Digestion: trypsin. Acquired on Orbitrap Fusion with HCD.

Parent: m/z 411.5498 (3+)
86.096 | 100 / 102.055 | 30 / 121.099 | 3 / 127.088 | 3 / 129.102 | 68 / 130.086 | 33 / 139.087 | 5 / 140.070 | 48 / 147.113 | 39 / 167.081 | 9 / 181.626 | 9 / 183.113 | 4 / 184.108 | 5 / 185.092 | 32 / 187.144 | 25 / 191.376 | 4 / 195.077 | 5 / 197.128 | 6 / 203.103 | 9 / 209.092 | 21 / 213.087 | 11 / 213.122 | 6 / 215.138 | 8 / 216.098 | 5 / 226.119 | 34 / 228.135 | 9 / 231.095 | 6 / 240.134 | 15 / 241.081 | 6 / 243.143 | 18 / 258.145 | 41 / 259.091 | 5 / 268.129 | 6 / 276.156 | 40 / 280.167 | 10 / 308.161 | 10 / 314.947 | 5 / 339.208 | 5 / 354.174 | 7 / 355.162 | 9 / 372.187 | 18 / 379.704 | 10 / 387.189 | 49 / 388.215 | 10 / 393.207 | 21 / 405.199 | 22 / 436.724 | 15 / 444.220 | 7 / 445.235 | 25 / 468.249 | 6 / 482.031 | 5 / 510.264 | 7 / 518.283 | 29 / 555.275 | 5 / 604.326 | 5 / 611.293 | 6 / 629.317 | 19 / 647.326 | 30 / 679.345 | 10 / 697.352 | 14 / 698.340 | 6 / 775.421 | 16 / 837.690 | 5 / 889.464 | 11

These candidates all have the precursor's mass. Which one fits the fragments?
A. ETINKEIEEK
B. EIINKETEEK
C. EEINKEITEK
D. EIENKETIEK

Select A (ETINKEIEEK). Looking at matched b and y ions, we get 11 for A, 4 for B, 4 for C and 3 for D.

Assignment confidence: almost certain
Assigned peaks: 86.096 immonium L/I, 102.055 a1, 129.102 y1-H2O, 130.086 y1-NH3, 147.113 y1, 187.144 TI-CO internal, 197.128 TI-H2O internal, 203.103 y3^2, 213.087 b2-H2O, 215.138 TI internal, 228.135 IN internal, 231.095 b2, 241.081 EE-H2O internal, 258.145 y2-H2O, 259.091 EE internal, 276.156 y2, 372.187 NKE internal, 379.704 y6-NH3^2, 387.189 y3-H2O, 388.215 y6^2, 405.199 y3, 436.724 y7-NH3^2, 445.235 y7^2, 518.283 y4, 629.317 y5-H2O, 647.326 y5, 697.352 b6-H2O, 698.340 b6-NH3, 775.421 y6, 889.464 y7